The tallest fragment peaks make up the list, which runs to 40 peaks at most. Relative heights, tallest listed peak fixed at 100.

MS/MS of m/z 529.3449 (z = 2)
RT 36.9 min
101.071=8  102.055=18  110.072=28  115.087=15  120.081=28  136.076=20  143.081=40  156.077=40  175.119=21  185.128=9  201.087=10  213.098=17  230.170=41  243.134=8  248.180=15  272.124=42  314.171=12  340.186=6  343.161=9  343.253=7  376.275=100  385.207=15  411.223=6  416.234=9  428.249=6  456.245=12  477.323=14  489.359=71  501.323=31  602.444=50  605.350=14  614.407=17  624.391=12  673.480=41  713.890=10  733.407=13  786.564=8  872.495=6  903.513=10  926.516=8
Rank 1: AAELALLK[TMT6plex]
Conf.: 0.99
Also possible: -
Chemical formula: C46[13C]4H89N10[15N]O13
Cleavages seen: 6 of 7
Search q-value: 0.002
Protein match: Formylmethanofuran dehydrogenase (DQK91_11175, A0A6P1ZH80)
Taxon: Oceanidesulfovibrio marinus
Measured neutral mass: 1056.675 Da
Peak annotations:
101.071=8 [none]  102.055=18 [imm. E]  110.072=28 [none]  115.087=15 [a2]  120.081=28 [none]  136.076=20 [none]  143.081=40 [b2]  156.077=40 [none]  175.119=21 [none]  185.128=9 [LA internal]  201.087=10 [AE internal]  213.098=17 [none]  230.170=41 [tag ion]  243.134=8 [EL internal]  248.180=15 [none]  272.124=42 [b3]  314.171=12 [AEL internal]  340.186=6 [none]  343.161=9 [none]  343.253=7 [none]  376.275=100 [y1]  385.207=15 [b4]  411.223=6 [none]  416.234=9 [none]  428.249=6 [a5]  456.245=12 [b5]  477.323=14 [none]  489.359=71 [y2]  501.323=31 [none]  602.444=50 [y3]  605.350=14 [none]  614.407=17 [none]  624.391=12 [none]  673.480=41 [y4]  713.890=10 [none]  733.407=13 [none]  786.564=8 [y5]  872.495=6 [none]  903.513=10 [none]  926.516=8 [none]

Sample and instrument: The sample was taken from Oceanidesulfovibrio marinus. Enzymatic digestion was performed using trypsin. Acquisition details: instrument Q Exactive Plus, fragmentation HCD.